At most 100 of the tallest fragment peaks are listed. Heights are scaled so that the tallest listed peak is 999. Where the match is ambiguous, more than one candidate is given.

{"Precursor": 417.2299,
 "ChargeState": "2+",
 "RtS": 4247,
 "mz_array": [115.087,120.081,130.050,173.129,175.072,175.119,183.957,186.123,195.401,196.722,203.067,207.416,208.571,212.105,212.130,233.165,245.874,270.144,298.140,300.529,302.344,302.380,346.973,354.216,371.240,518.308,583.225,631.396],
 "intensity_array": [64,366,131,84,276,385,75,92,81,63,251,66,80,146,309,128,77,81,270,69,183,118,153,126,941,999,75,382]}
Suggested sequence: DSLFPVR - confident, 98%
Modified residues: none | Error: +1.1 ppm | Share of listed intensity explained: 66% | Bond coverage: 4 of 6 | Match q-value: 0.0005 | Source protein: Protein FMP25, mitochondrial (FMP25, Q08023) | Protein positions: 172-178
Labelled peaks:
| m/z | ion |
|---|---|
| 175.119 | y1 |
| 371.240 | y3 |
| 518.308 | y4 |
| 631.396 | y5 |
| 203.067 | b2 |
| 354.216 | y3-17 |
| 298.140 | b3-18 |
| 175.072 | a2 |
| 120.081 | F immonium |

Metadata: Sample species: Saccharomyces cerevisiae. Mitochondria (1 mg) isolated by differential centrifugation, solubilised in 1% digitonin, separated by blue native gradient PAGE, cryo-sliced (300 µm); slices digested and analysed by LC-MS/MS on an Orbitrap Exploris 480. Proteins were subjected to digestion with trypsin. Acquisition instrument: Orbitrap Exploris 480.